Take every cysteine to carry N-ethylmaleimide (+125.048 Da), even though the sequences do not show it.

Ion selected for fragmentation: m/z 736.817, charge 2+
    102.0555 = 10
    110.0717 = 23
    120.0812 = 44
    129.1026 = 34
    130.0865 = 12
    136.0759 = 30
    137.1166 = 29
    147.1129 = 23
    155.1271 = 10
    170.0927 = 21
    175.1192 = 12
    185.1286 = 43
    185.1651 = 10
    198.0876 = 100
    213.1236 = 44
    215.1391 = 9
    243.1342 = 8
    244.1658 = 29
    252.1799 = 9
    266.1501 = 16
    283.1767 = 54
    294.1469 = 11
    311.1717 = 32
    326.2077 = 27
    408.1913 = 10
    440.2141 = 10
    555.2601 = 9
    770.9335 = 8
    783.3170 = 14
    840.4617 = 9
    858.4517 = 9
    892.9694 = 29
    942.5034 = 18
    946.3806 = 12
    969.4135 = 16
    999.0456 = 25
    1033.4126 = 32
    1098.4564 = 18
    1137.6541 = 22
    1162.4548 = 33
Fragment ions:
mz,ion
147.1129,y1 +K
294.1469,y2 +M(ox)
408.1913,y3 +N
555.2601,y4 +F
783.3170,y5 +C
946.3806,y6 +Y
1033.4126,y7 +S
1162.4548,y8 +E
198.0876,b2 +(+26)-NG
311.1717,b3 +L
440.2141,b4 +E
129.1026,y1-H2O
130.0865,y1-NH3
969.4135,y7-CH4SO
1098.4564,y8-CH4SO
170.0927,a2
283.1767,a3
215.1391,int(LE-CO)
243.1342,int(LE)
102.0555,imm E
120.0812,imm F
136.0759,imm Y
Proposed sequence: (+26)-NGLESYCFNM(ox)K
Probability correct: 0.85
Could also be: none of these (confidence 0.15)
Matched intensity: 59%
Bonds covered: 9 of 10
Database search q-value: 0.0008
Species: Drosophila melanogaster

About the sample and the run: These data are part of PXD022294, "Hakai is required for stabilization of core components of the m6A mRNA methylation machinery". This sample is of Drosophila melanogaster origin. Sample details: strain: S2R+; material: cells; silac mix: Hakai knockdown (heavy) vs lacZ control knockdown (light), forward. Enzyme used for proteolysis: trypsin. Precursors were fragmented using HCD; instrument: Q Exactive Plus.